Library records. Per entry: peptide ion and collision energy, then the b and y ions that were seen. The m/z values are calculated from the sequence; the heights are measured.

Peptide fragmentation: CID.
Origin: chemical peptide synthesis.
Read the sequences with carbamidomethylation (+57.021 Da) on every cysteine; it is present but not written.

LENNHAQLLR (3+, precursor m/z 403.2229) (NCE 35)
175.119/4.3 = y1; 201.147/1.5 = y3²⁺; 243.134/20.0 = b2; 265.176/0.2 = y4²⁺; 288.203/2.5 = y2; 300.695/2.2 = y5²⁺; 304.643/2.7 = b5²⁺; 340.162/3.1 = b6²⁺; 357.177/0.9 = b3; 369.224/7.6 = y6²⁺;
401.287/0.1 = y3; 426.246/5.9 = y7²⁺; 460.733/0.3 = b8²⁺; 471.220/0.3 = b4; 483.267/100.0 = y8²⁺; 517.275/0.5 = b9²⁺; 529.346/5.2 = y4; 547.789/37.9 = y9²⁺; 600.383/4.0 = y5; 608.279/1.6 = b5;
679.316/0.4 = b6; 737.442/1.8 = y6; 807.374/0.3 = b7; 851.485/0.2 = y7; 920.458/0.2 = b8

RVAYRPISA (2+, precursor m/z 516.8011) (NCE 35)
177.087/15.6 = y2; 245.642/0.3 = b4²⁺; 256.177/5.3 = b2; 272.166/1.5 = y5²⁺; 290.171/0.5 = y3; 323.693/54.4 = b5²⁺; 327.214/11.0 = b3; 353.698/0.2 = y6²⁺; 372.219/8.3 = b6²⁺; 387.224/24.6 = y4;
389.216/0.7 = y7²⁺; 428.761/32.4 = b7²⁺; 472.277/100.0 = b8²⁺; 490.277/27.3 = b4; 543.325/5.2 = y5; 646.378/25.8 = b5; 706.388/17.2 = y6; 743.431/0.3 = b6; 777.425/59.4 = y7; 856.515/0.4 = b7;
876.494/74.1 = y8; 943.547/0.2 = b8

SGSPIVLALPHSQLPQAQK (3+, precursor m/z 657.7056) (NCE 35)
232.093/3.0 = b3; 275.171/0.3 = y2; 286.164/0.2 = y5²⁺; 329.146/0.7 = b4; 346.208/0.6 = y3; 442.230/10.5 = b5; 450.251/0.4 = y8²⁺; 474.267/0.6 = y4; 518.780/5.7 = y9²⁺; 541.298/17.1 = b6;
567.307/53.3 = y10²⁺; 571.320/8.2 = y5; 580.327/3.7 = b12²⁺; 623.849/29.0 = y11²⁺; 644.356/2.0 = b13²⁺; 659.367/1.2 = y12²⁺; 684.404/2.3 = y6; 700.898/1.9 = b14²⁺; 715.909/100.0 = y13²⁺; 725.419/13.5 = b8;
749.425/0.1 = b15²⁺; 765.444/94.0 = y14²⁺; 812.462/1.7 = y7; 813.454/2.3 = b16²⁺; 821.986/27.8 = y15²⁺; 838.503/7.1 = b9; 870.512/86.3 = y16²⁺; 899.495/5.8 = y8; 914.028/4.2 = y17²⁺; 935.556/0.4 = b10;
942.539/1.0 = y18²⁺; 1036.553/1.3 = y9; 1072.615/0.9 = b11; 1133.606/1.6 = y10; 1287.706/0.1 = b13

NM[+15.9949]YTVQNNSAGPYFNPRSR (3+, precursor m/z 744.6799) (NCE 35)
258.156/2.0 = y4²⁺; 262.086/10.6 = b2; 262.151/10.6 = y2; 315.178/2.5 = y5²⁺; 388.712/2.0 = y6²⁺; 418.252/0.7 = y3; 425.149/4.0 = b3; 470.243/0.7 = y7²⁺; 515.305/0.4 = y4; 518.770/4.4 = y8²⁺;
526.197/9.9 = b4; 547.281/9.6 = y9²⁺; 582.799/4.0 = y10²⁺; 625.265/1.3 = b5; 626.315/5.2 = y11²⁺; 629.348/0.2 = y5; 683.337/3.6 = y12²⁺; 740.358/1.1 = y13²⁺; 753.324/0.6 = b6; 776.416/0.1 = y6;
804.387/39.9 = y14²⁺; 853.922/28.2 = y15²⁺; 867.367/0.6 = b7; 904.445/36.5 = y16²⁺; 939.480/0.6 = y7; 981.409/0.6 = b8; 985.944/100.0 = b17²⁺; 985.977/100.0 = y17²⁺; 1059.495/0.3 = y18²⁺; 1068.442/0.4 = b9;
1093.554/0.3 = y9; 1139.479/0.6 = b10; 1164.591/0.1 = y10; 1196.500/0.1 = b11; 1251.623/0.1 = y11; 1293.553/0.2 = b12; 1456.616/0.1 = b13; 1603.685/0.3 = b14; 1717.728/0.2 = b15

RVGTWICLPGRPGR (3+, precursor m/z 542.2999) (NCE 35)
157.103/3.4 = b3²⁺; 165.100/0.2 = y3²⁺; 175.119/11.5 = y1; 207.627/0.7 = b4²⁺; 232.140/1.1 = y2; 243.151/3.8 = y4²⁺; 256.177/3.0 = b2; 271.662/2.2 = y5²⁺; 300.666/4.6 = b5²⁺; 313.198/3.0 = b3;
320.188/32.6 = y6²⁺; 329.193/26.9 = y3; 357.208/8.1 = b6²⁺; 376.730/14.8 = y7²⁺; 414.246/11.2 = b4; 437.224/10.0 = b7²⁺; 456.745/20.6 = y8²⁺; 485.294/7.4 = y4; 493.766/7.8 = b8²⁺; 513.287/20.0 = y9²⁺;
600.325/40.5 = b5; 606.327/11.2 = y10²⁺; 639.369/69.0 = y6; 648.853/30.7 = b11²⁺; 656.851/7.2 = y11²⁺; 685.362/45.1 = y12²⁺; 697.380/6.6 = b12²⁺; 713.409/81.2 = b6; 725.890/17.3 = b13²⁺; 734.896/100.0 = y13²⁺;
752.453/7.3 = y7; 873.440/29.0 = b7; 912.483/5.9 = y8; 986.524/17.6 = b8; 1025.567/0.6 = y9; 1083.577/0.1 = b9; 1140.598/2.0 = b10; 1211.647/0.1 = y10; 1296.699/0.5 = b11; 1312.694/0.1 = y11

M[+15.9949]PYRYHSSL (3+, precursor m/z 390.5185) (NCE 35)
110.071/0.1 = immonium H; 132.102/11.0 = y1; 219.134/4.9 = y2; 222.116/0.1 = y4²⁺; 245.095/1.3 = b2; 282.634/0.7 = b4²⁺; 306.166/3.1 = y3; 381.698/8.4 = y6²⁺; 408.159/0.9 = b3; 432.695/15.4 = b6²⁺;
443.225/1.2 = y4; 463.230/14.7 = y7²⁺; 476.211/10.4 = b7²⁺; 511.756/100.0 = y8²⁺; 519.727/37.7 = b8²⁺; 564.260/0.1 = b4; 606.288/0.7 = y5; 727.323/0.3 = b5; 762.389/0.2 = y6; 864.382/0.1 = b6;
925.453/0.1 = y7

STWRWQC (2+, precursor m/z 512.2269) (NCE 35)
179.048/31.3 = y1; 189.087/14.6 = b2; 307.107/9.4 = y2; 325.147/0.1 = y4²⁺; 359.177/0.5 = b5²⁺; 375.166/2.1 = b3; 418.187/38.4 = y5²⁺; 423.206/5.4 = b6²⁺; 468.711/6.1 = y6²⁺; 493.186/21.7 = y3;
531.267/19.7 = b4; 649.287/21.8 = y4; 717.347/23.4 = b5; 835.367/67.3 = y5; 845.405/100.0 = b6; 936.414/0.3 = y6

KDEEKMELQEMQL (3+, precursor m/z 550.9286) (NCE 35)
187.090/0.2 = b3²⁺; 244.129/0.8 = b2; 251.611/0.1 = b4²⁺; 260.160/2.8 = y2; 315.658/0.2 = b5²⁺; 373.172/0.3 = b3; 381.179/0.2 = b6²⁺; 391.201/1.4 = y3; 445.700/1.2 = b7²⁺; 502.214/5.2 = b4;
502.242/5.2 = b8²⁺; 520.244/2.2 = y4; 566.271/7.6 = b9²⁺; 575.286/0.2 = y9²⁺; 630.792/19.8 = b10²⁺; 639.807/0.9 = y10²⁺; 648.302/0.9 = y5; 696.313/38.4 = b11²⁺; 760.342/100.0 = b12²⁺; 761.350/41.8 = b6;
761.386/41.8 = y6; 761.842/41.8 = y12²⁺; 890.392/0.5 = b7; 890.429/0.5 = y7; 1003.477/0.2 = b8; 1021.469/0.1 = y8; 1131.535/0.1 = b9; 1149.564/0.1 = y9; 1260.578/0.1 = b10; 1278.607/0.1 = y10;
1391.618/0.1 = b11

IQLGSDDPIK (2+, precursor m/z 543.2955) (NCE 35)
242.150/35.9 = b2; 260.197/0.1 = y2; 294.155/0.1 = y5²⁺; 355.234/13.3 = b3; 357.250/8.3 = y3; 366.182/0.1 = y7²⁺; 412.255/1.3 = b4; 422.724/0.5 = y8²⁺; 472.277/3.5 = y4; 486.753/6.7 = y9²⁺;
499.287/0.5 = b5; 587.304/2.0 = y5; 614.314/2.5 = b6; 674.336/3.4 = y6; 729.341/6.2 = b7; 731.357/36.5 = y7; 826.394/1.6 = b8; 844.441/100.0 = y8; 939.478/2.3 = b9; 972.500/1.3 = y9

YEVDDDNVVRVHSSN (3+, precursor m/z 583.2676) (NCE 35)
220.093/1.0 = y2; 272.130/0.2 = y5²⁺; 293.113/24.0 = b2; 307.125/0.8 = y3; 350.180/0.2 = y6²⁺; 392.182/2.7 = b3; 399.714/0.5 = y7²⁺; 444.184/1.1 = y4; 449.249/0.4 = y8²⁺; 506.270/3.0 = y9²⁺;
507.209/1.7 = b4; 543.252/1.0 = y5; 563.784/4.7 = y10²⁺; 621.297/4.3 = y11²⁺; 622.235/4.4 = b5; 678.811/21.2 = y12²⁺; 699.353/1.3 = y6; 721.339/2.7 = b12²⁺; 728.345/100.0 = y13²⁺; 737.262/0.6 = b6;
764.855/1.1 = b13²⁺; 792.866/13.9 = y14²⁺; 798.422/1.9 = y7; 808.371/2.0 = b14²⁺; 851.305/0.4 = b7; 897.490/0.3 = y8; 950.374/0.2 = b8; 1011.533/0.3 = y9; 1049.442/0.1 = b9; 1126.560/0.1 = y10;
1205.543/0.1 = b10; 1241.587/0.1 = y11; 1304.612/0.1 = b11